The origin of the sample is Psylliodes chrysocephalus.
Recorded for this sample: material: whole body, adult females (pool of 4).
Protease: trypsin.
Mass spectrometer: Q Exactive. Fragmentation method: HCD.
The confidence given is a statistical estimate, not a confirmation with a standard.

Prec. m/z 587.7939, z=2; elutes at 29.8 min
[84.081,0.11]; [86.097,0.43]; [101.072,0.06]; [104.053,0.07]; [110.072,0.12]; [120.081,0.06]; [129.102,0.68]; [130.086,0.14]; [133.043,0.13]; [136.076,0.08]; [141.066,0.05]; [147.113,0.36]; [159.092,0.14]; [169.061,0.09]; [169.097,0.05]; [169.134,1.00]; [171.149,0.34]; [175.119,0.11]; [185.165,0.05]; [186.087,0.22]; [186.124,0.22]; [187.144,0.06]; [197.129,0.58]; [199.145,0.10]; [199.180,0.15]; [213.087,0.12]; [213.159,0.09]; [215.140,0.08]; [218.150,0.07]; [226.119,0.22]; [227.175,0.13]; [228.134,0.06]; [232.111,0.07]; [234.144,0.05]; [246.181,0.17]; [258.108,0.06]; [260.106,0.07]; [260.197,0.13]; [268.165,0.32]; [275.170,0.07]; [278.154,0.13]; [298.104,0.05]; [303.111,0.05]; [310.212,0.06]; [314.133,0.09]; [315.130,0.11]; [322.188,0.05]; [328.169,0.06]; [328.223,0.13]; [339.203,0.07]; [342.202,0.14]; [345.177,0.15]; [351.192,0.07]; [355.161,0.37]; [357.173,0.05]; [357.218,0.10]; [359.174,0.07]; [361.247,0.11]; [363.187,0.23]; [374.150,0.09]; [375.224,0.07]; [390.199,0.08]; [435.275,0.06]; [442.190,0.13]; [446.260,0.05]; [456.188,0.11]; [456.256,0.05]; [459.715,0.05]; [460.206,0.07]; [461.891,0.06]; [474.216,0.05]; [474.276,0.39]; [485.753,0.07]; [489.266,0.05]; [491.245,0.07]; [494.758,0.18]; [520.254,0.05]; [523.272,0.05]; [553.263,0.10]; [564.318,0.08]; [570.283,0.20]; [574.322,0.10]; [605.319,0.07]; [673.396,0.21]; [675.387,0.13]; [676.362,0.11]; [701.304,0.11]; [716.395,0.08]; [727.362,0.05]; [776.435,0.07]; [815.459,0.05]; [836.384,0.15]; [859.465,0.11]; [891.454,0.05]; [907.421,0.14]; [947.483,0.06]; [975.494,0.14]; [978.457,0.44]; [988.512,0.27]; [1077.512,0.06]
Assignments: 84.081 (imm K-NH3); 104.053 (imm M); 129.102 (y(1)-H2O); 130.086 (y(1)-NH3); 133.043 (imm C(cam)); 147.113 (y(1)); 169.134 (a(2)); 197.129 (b(2)); 268.165 (b(3)); 278.154 (y(2)); 303.111 (int(AAC[Carbamidomethyl])); 328.169 (int(MPV)); 339.203 (b(4)); 374.150 (int(AAC[Carbamidomethyl]A)); 474.276 (y(4)); 605.319 (y(5)); 701.304 (b(7)); 836.384 (y(7)); 907.421 (y(8)); 978.457 (y(9))
Rank 1: PVAAC[Carbamidomethyl]AMPVMK
Probability correct: 99%
Mods: carbamidomethylation on C5 | Molecular formula: C50H87N13O13S3 | Monoisotopic mass: 1173.5708 Da | Intensity explained: 37% | Bond coverage: 7 of 10 | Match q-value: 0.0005 | Protein: NADH-ubiquinone oxidoreductase 75 kDa subunit, mitochondrial (PSYICH_LOCUS8781, A0A9P0D0V9) | Protein positions: 93-103 | Taxon: Psylliodes chrysocephalus | Observed mass: 1173.573 Da